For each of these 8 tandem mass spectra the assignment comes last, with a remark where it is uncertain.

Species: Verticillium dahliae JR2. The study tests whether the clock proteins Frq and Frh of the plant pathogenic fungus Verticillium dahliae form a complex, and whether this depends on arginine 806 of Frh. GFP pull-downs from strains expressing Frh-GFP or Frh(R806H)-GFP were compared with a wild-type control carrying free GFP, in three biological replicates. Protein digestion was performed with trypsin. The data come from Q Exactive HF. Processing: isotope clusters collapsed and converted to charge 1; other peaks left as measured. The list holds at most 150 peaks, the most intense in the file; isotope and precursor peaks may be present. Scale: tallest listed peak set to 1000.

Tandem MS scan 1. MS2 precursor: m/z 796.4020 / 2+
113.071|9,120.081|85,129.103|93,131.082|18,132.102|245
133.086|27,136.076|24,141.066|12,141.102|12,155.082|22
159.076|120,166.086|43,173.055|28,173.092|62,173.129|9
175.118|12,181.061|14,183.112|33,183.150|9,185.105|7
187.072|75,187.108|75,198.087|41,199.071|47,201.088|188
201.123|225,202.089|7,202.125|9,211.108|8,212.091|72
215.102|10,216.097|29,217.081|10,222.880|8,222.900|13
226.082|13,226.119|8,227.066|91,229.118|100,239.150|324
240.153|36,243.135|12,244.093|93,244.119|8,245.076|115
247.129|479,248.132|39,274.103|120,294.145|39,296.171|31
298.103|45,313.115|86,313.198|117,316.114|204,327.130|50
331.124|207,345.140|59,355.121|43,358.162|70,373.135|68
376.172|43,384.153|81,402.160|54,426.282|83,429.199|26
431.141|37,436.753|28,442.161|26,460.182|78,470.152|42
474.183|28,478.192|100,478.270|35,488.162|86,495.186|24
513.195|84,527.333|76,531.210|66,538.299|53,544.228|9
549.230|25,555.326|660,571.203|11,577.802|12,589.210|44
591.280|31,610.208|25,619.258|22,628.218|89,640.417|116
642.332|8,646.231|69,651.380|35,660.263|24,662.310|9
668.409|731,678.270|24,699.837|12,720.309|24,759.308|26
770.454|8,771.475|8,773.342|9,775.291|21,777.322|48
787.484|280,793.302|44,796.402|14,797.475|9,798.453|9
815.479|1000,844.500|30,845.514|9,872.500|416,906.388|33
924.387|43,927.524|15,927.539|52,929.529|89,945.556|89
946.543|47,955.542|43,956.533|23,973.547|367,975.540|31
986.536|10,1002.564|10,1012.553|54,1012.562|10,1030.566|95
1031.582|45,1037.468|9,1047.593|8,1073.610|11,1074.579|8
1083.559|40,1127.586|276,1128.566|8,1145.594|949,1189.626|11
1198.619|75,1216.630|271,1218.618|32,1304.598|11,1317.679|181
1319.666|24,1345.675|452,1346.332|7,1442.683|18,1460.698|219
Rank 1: [Carbamidomethyl]-VRLELFGTGDAEDL 75%; alternatively other 25%
Labelled peaks:
b6 815.479
b10 1145.594
b5 668.409
b4 555.326
y2 247.129
b12 1345.675
b7 872.500
b8 973.547
a6 787.484
b10-H2O 1127.586
b11 1216.630
y1 132.102
b13 1460.698
GTGD internal 331.124
DAE internal 316.114
AE internal 201.088
a12 1317.679
GT internal 159.076
TGD internal 274.103
b2 313.198
a5 640.417
ED internal 245.076
y2-H2O 229.118
b9 1030.566
a1 129.103
GDA internal 244.093
ED-H2O internal 227.066
a8 945.556
Imm-F 120.081
b3 426.282
a4 527.333
b11-H2O 1198.619
DA internal 187.072
y3-H2O 358.162
GDAE internal 373.135
AE-CO internal 173.092
TGDA internal 345.140
b9-H2O 1012.553
b4-NH3 538.299
y8 777.322
DAE-H2O internal 298.103
b8-H2O 955.542
y9 924.387
y3 376.172
GTG-H2O internal 198.087
y2 M+1 248.132
DAED internal 431.141
b8-H2O²⁺ 478.270
b5-NH3 651.380
y9-H2O 906.388
b2-NH3 296.171
a7 844.500
GTG internal 216.097
GD internal 173.055
b7²⁺ 436.753
y4-H2O 429.199
y7 720.309
y6 619.258
b13-H2O 1442.683
GT-CO internal 131.082
parent²⁺ 796.402
LE internal 243.135
GT-H2O internal 141.066
ED-CO internal 217.081
b6-NH3 798.453
y5-H2O 544.228
b10-NH3 1128.566
AE internal M+1 202.089

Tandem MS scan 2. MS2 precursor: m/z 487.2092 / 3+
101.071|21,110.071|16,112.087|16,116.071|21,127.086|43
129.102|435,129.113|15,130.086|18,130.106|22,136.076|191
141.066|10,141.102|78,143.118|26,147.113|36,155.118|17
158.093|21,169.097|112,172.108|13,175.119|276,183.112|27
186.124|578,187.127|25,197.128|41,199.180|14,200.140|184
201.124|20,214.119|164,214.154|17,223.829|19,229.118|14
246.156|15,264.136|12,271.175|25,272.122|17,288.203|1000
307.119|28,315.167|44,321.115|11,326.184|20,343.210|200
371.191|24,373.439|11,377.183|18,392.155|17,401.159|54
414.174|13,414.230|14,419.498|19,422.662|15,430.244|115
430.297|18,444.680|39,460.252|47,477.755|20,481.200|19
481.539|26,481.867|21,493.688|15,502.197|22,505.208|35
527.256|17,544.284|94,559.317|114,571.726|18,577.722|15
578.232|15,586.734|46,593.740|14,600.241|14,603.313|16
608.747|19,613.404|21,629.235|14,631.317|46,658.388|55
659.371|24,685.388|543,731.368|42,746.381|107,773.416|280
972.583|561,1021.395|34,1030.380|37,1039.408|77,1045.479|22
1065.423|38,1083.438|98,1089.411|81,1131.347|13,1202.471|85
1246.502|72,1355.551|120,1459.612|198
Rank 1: NVYPESTSNSPAR + a calcium ion in place of two protons (+37.947 Da) (site open) 90%
Labelled peaks:
a2 186.124
y1 175.119
y3 343.210
parent 1459.612
Imm-Y 136.076
b2 214.119
y4 430.244
y10 1083.438
y5 544.284
y11 1246.502
y6 631.317
y10-H2O 1065.423
b9 1030.380
parent-NH3³⁺ 481.539
a2 M+1 187.127
y1-NH3 158.093
y3-NH3 326.184
parent-H2O³⁺ 481.200
b3 377.183
y5-NH3 527.256
Imm-R-NH3 112.087
Imm-R 129.113
y2 246.156
y3²⁺ 172.108
y5-NH3²⁺ 264.136

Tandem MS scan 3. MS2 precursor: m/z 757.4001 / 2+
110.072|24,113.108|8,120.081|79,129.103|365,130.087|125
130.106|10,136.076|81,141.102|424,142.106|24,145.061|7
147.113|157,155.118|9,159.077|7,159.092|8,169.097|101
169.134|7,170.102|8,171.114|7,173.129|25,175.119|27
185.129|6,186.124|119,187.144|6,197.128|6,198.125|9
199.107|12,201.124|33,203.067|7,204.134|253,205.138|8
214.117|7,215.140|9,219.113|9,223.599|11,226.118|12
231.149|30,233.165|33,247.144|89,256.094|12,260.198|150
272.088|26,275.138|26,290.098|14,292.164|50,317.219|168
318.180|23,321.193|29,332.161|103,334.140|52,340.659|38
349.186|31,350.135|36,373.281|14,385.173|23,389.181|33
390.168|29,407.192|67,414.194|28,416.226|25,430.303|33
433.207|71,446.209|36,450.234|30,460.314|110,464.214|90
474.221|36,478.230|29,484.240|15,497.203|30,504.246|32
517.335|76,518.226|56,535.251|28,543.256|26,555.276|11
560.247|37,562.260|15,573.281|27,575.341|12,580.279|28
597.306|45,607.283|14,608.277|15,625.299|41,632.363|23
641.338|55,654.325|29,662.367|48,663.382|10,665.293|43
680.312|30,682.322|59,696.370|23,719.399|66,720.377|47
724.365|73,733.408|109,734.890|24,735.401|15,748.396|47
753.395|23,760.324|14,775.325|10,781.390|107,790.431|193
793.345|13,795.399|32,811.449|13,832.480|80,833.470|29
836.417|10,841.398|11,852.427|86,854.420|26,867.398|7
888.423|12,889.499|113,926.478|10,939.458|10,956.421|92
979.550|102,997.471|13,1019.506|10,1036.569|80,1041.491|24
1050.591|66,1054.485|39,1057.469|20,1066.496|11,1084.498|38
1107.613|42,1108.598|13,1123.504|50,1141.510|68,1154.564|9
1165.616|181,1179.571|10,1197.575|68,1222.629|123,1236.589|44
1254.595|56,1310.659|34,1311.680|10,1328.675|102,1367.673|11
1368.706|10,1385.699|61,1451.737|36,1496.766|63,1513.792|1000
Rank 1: no confident match

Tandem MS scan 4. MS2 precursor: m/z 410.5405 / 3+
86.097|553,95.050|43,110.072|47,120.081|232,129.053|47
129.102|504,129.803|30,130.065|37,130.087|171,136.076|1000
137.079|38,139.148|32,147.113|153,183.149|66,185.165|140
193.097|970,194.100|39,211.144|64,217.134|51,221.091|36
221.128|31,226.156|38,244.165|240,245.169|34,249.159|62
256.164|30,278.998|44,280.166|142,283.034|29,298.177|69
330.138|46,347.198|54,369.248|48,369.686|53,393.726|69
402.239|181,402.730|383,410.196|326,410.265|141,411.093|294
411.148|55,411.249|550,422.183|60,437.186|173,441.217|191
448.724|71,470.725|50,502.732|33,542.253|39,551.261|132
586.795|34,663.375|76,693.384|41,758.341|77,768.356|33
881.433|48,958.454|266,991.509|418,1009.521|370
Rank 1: GYLVESVSIPK + a calcium ion in place of two protons (+37.947 Da) (site open) 90%
Source protein: RRM domain-containing protein (BJF96_g2511, A0A2J8FCL4)
Residues: 71-81
Labelled peaks:
Imm-Y 136.076
a2 193.097
Imm-L/I 86.097
y1-H2O 129.102
y9-H2O 991.509
y9 1009.521
y2 244.165
y1-NH3 130.087
y1 147.113
SIP-H2O internal 280.166
y8²⁺ 448.724
SIP internal 298.177
IP-CO internal 183.149
IP internal 211.144
a2 M+1 194.100
Imm-Y M+1 137.079
y2-H2O 226.156
b2 221.091
y2 M+1 245.169
y10²⁺ 586.795

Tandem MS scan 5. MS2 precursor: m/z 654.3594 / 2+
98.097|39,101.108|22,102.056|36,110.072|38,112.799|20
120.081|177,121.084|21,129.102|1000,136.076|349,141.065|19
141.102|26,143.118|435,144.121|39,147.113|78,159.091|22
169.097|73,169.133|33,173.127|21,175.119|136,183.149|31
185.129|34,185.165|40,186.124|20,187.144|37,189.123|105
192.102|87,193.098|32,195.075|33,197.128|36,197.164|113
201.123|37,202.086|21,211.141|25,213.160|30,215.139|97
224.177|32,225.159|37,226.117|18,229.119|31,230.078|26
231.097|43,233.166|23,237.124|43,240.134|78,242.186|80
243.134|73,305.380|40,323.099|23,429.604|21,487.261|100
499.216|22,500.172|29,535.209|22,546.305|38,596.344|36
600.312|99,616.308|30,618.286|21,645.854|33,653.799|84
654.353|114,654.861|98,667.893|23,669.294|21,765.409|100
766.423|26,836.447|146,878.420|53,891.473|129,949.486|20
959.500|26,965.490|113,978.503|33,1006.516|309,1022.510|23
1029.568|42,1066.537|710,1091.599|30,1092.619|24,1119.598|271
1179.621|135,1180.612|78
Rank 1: KITEAGGVVELVA and a sodium ion in place of a proton (+21.982 Da), position not fixed by the fragments 90%
Source protein: Large ribosomal subunit protein uL15 (BJF96_g8253, A0A2J8FAG5)
Residues: 137-149
Labelled peaks:
y11 1066.537
b10 1006.516
b11 1119.598
y9 836.447
y12 1179.621
y10 965.490
y2 189.123
y8 765.409
b2 242.186
b2-NH3 225.159
Imm-E 102.056
parent-NH3²⁺ 645.854
b2-H2O 224.177
a11 1091.599
a1 101.108

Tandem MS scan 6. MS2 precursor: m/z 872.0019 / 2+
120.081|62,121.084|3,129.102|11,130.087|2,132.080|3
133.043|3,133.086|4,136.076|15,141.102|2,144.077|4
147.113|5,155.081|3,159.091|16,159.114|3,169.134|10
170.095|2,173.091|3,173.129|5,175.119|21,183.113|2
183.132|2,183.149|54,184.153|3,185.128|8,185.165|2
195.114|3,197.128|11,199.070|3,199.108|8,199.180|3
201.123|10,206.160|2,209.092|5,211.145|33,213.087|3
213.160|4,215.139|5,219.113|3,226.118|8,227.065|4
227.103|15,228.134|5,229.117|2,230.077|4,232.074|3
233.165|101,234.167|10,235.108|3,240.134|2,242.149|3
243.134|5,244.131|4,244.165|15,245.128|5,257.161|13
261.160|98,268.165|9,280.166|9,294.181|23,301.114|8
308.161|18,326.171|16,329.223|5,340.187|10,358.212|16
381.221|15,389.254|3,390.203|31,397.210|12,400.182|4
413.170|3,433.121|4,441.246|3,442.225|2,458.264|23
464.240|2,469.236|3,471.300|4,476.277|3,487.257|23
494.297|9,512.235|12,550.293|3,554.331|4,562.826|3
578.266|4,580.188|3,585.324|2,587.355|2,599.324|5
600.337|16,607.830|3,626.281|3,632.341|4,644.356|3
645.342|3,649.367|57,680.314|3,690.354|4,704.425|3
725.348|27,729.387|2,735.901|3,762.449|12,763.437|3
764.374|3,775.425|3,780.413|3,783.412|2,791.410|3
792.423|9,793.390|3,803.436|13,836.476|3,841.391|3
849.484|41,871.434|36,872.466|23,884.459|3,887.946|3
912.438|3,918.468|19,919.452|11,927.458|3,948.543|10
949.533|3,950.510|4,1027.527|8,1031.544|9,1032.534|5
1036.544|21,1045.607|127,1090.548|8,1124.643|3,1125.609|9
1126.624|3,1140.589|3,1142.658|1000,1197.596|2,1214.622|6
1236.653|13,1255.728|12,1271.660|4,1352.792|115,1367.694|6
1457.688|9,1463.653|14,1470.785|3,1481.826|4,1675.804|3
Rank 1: FLEPLPPVSLPYTIR via the M+1 peak 99%
Mods: none
Chemical formula: C85H132N18O21
Explained intensity: 74%
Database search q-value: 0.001
Source protein: DM2 domain-containing protein (BJF96_g4896, A0A2J8C3M8)
Residues: 354-368
Labelled peaks:
y10 1142.658
y9 1045.607
y12 1352.792
a2 233.165
b2 261.160
Imm-F 120.081
y5 649.367
PL-CO internal 183.149
y7 849.484
PL internal 211.145
b3 390.203
PPV internal 294.181
b4 487.257
y1 175.119
b5 600.337
EP internal 227.103
Imm-Y 136.076
y11 1255.728
y6 762.449
PV internal 197.128
SL internal 201.123
PV-CO internal 169.134
LEP internal 340.187
a2 M+1 234.167
y8 948.543
PPVSL internal 494.297
EP-CO internal 199.108
LE internal 243.134
SL-CO internal 173.129
EP-H2O internal 209.092
TI internal 215.139
y5-NH3 632.341
y13 1481.826
PP internal 195.114
y10-H2O²⁺ 562.826
PL-CO internal M+1 184.153
y10-H2O 1124.643
Imm-F M+1 121.084
y3 389.254
SL-H2O internal 183.113

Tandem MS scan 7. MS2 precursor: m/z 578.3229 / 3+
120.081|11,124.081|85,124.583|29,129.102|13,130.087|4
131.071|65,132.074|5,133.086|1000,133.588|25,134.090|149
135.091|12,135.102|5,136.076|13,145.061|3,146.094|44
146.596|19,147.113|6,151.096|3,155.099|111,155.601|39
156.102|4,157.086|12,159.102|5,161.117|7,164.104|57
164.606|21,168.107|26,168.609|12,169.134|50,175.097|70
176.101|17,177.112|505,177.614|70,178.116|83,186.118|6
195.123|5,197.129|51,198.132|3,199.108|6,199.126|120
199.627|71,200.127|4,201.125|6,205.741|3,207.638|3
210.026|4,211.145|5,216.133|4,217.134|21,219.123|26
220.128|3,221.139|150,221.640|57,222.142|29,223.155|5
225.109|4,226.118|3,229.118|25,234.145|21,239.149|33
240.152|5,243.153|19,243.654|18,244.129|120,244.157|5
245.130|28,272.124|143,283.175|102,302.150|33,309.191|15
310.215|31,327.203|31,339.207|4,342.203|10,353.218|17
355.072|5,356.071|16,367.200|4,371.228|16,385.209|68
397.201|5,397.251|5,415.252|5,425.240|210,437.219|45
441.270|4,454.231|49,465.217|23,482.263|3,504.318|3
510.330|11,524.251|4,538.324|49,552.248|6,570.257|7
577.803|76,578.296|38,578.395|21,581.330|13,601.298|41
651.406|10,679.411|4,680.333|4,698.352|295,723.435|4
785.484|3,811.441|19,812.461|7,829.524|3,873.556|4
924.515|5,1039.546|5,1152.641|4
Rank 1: [Carbamidomethyl]-DVIPVIDLLPFGYSK 70%; alternatively other 30%
Labelled peaks:
y6 698.352
PVID internal 425.240
b2 272.124
a2 244.129
b3 385.209
y4 454.231
PVIDL internal 538.324
y5 601.298
PFG internal 302.150
VIP internal 310.215
a2 M+1 245.130
PFGY internal 465.217
y2 234.145
y7 811.441
y1-H2O 129.102
Imm-Y 136.076
b5 581.330
Imm-F 120.081
IDL internal 342.203
PVIDLL internal 651.406
y3²⁺ 199.108
PFGYS internal 552.248
y1 147.113
y8 924.515
y9 1039.546
y2-H2O 216.133
y1-NH3 130.087
VIDL internal 441.270
b3-H2O 367.200
y10 1152.641
a1 145.061
b4 482.263

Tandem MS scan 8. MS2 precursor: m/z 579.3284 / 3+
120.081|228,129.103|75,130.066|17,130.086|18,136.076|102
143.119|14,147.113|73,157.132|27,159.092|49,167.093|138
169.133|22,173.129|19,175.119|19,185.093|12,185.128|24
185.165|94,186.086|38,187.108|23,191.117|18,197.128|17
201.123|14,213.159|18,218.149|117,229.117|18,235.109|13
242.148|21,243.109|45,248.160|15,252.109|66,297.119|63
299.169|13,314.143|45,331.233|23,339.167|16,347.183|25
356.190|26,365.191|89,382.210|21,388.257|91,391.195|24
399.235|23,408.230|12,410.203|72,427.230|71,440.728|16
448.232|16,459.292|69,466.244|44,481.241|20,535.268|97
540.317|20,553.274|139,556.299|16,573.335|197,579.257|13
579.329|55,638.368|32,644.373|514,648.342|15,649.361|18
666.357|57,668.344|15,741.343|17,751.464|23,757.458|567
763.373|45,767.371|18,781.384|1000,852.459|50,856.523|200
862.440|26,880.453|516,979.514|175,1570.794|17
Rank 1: [Carbamidomethyl]-HGITSLDVVIANAGIAK 40%; alternatively H[Carbamidomethyl]GITSLDVVIANAGIAK 30%; alternatively other 30%
Positional isomers that this scan does not fully resolve.
Labelled peaks for the first candidate:
b7 781.384
y8 757.458
b8 880.453
y7 644.373
y9 856.523
y6 573.335
b9 979.514
b5 553.274
a1 167.093
y2 218.149
b5-H2O 535.268
VI-CO internal 185.165
y4 388.257
b3 365.191
y1-H2O 129.103
y1 147.113
y5 459.292
b2 252.109
b6 666.357
parent³⁺ 579.329
a8 852.459
NAG internal 243.109
b7-H2O 763.373
ANAG internal 314.143
b4 466.244
AN internal 186.086
IA-CO internal 157.132
b8-H2O 862.440
NAGI internal 356.190
b3-H2O 347.183
IA internal 185.128
b7²⁺ 391.195
y3 331.233
AGI internal 242.148
LD internal 229.117
VI internal 213.159
y1-NH3 130.086
b8²⁺ 440.728
b4-H2O 448.232
b6-H2O 648.342
y2-NH3 201.123
IAN internal 299.169